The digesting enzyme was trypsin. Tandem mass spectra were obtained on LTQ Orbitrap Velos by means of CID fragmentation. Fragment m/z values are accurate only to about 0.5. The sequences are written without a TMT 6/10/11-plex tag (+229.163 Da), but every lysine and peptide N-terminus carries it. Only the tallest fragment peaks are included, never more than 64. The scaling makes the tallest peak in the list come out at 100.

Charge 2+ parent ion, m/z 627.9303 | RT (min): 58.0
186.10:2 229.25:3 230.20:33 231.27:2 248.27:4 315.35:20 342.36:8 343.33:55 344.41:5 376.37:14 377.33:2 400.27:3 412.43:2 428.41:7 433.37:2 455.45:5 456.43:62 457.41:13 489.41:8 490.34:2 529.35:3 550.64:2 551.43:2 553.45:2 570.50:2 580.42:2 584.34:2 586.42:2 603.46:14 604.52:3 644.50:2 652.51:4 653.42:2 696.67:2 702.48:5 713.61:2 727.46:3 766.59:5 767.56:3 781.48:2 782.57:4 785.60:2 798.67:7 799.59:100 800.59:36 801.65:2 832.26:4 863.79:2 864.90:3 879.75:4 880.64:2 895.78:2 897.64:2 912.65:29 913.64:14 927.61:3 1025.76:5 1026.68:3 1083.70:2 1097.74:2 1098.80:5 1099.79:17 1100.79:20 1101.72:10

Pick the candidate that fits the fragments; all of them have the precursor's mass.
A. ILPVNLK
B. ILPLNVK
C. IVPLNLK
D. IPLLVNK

Which one? A, ILPVNLK. How many b and y ions does each candidate match? 13 for A, 9 for B, 9 for C and 8 for D.

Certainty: 98%
Marked peaks: 376.37 is y1, 489.41 is y2, 603.46 is y3, 702.48 is y4, 799.59 is y5, 912.65 is y6, 343.33 is b1, 456.43 is b2, 553.45 is b3, 652.51 is b4, 766.59 is b5, 879.75 is b6, 586.42 is y3-NH3, 782.57 is y5-NH3, 315.35 is a1, 428.41 is a2, 377.33 is y1 iso1, 457.41 is b2 iso1, 490.34 is y2 iso1, 604.52 is y3 iso1, 653.42 is b4 iso1, 767.56 is b5 iso1, 800.59 is y5 iso1, 880.64 is b6 iso1, 913.64 is y6 iso1